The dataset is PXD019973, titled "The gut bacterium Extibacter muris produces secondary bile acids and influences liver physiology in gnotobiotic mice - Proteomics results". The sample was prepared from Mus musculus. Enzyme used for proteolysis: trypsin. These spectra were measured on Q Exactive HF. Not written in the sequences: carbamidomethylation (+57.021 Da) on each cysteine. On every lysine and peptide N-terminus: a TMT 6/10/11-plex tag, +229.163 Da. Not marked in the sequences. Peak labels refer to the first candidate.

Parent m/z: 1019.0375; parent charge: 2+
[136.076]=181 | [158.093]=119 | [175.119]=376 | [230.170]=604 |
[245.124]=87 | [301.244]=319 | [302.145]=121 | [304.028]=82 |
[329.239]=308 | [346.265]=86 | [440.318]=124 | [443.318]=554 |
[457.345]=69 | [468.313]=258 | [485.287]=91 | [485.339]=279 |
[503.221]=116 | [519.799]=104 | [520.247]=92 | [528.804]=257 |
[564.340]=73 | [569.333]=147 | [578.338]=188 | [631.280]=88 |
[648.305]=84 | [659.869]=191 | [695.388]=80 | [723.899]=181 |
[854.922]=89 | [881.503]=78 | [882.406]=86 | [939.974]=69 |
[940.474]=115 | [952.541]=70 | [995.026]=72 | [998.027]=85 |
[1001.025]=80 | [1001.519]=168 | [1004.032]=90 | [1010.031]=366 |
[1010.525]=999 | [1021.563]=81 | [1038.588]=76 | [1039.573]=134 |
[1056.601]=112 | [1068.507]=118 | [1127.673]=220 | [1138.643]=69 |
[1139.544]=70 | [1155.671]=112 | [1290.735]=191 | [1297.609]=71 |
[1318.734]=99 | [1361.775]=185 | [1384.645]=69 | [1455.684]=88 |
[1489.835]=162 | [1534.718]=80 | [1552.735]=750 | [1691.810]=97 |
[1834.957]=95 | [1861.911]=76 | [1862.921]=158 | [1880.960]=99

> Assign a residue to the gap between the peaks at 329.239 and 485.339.
A gap of 156.100 fits arginine (R), residue mass 156.101.

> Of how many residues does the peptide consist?
Number of residues: 20.

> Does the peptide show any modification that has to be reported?
No, none.

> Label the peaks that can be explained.
175.119 is y1, 520.247 is y6, 648.305 is y8, 882.406 is y10, 1068.507 is y12, 1139.544 is y13, 1297.609 is y15, 1384.645 is y16, 1455.684 is y17, 1552.735 is y18, 854.922 is y19++, 329.239 is b1, 485.339 is b2, 1056.601 is b9, 1155.671 is b10, 578.338 is b10++, 1318.734 is b11, 659.869 is b11++, 695.388 is b12++, 723.899 is b13++, 158.093 is y1-NH3, 245.124 is y2-NH3, 302.145 is y3-NH3, 503.221 is y6-NH3, 631.280 is y8-NH3, 1534.718 is y18-H2O, 1691.810 is y19-NH3, 468.313 is b2-NH3, 881.503 is b7-NH3, 952.541 is b8-NH3, 1038.588 is b9-H2O, 1039.573 is b9-NH3, 1138.643 is b10-NH3, 569.333 is b10-H2O++, 301.244 is a1, 457.345 is a2, 1127.673 is a10, 1290.735 is a11, 1010.031 is p-H2O++, 1010.525 is p-NH3++, 136.076 is immonium Y, 230.170 is tag ion

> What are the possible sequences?
VRPASSAASVYAGAGGSGSR
Assignment confidence: 0.99